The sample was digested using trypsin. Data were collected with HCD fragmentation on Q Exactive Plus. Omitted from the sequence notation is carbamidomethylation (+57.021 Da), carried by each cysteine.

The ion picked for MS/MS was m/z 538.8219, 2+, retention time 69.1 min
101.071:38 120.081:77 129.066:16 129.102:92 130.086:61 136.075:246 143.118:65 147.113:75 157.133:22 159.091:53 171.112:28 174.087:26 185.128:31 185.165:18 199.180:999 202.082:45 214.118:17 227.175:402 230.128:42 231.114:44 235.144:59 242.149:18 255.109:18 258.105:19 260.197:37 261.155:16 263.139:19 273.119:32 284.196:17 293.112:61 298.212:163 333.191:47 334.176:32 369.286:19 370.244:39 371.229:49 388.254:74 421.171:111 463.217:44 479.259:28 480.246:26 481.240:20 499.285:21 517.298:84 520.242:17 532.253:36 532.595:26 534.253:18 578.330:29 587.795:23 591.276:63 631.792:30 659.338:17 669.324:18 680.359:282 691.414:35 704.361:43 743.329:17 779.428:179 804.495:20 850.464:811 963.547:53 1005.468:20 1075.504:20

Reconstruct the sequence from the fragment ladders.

The precursor sits at m/z 538.8219 with charge 2+, so the neutral mass is 1075.629 Da.

From the C-terminus, the y series, with water plus one proton (19.018) as its origin:
y1 147.113: +128.095 = K
y2 260.197: +113.084 = L/I
y3 388.254: +128.057 = Q
y4 517.298: +129.044 = E
y5 680.359: +163.061 = Y
y6 779.428: +99.069 = V
y7 850.464: +71.036 = A
y8 963.547: +113.083 = L/I
Beyond the last y ion, up to the whole peptide (MH+): 113.09 = L/I

b ladder, read from the N-terminal end, beginning with a proton (1.007):
b2 227.175: +226.168 = perhaps L/I + L/I
b3 298.212: +71.037 = A

The matched sequence, LIAVYEQLK, has a theoretical mass of 1075.628 Da. Note that the steps do not separate L from I.

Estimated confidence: almost certain
Explained peaks:
y(1)+: 147.113
y(2)+: 260.197
y(3)+: 388.254
y(4)+: 517.298
y(5)+: 680.359
y(6)+: 779.428
y(7)+: 850.464
y(8)+: 963.547
b(2)+: 227.175
b(3)+: 298.212
y(1)-H2O+: 129.102
y(1)-NH3+: 130.086
y(3)-H2O+: 370.244
y(3)-NH3+: 371.229
y(4)-H2O+: 499.285
a(2)+: 199.180
AV-CO internal: 143.118
IA-CO internal: 157.133
AV internal: 171.112
IA internal: 185.128
VY-CO internal: 235.144
QL internal: 242.149
VY internal: 263.139
IAV internal: 284.196
YE internal: 293.112
AVY internal: 334.176
YEQ internal: 421.171
AVYE internal: 463.217
VYEQ internal: 520.242
YEQL internal: 534.253
immonium Q: 101.071
immonium Y: 136.075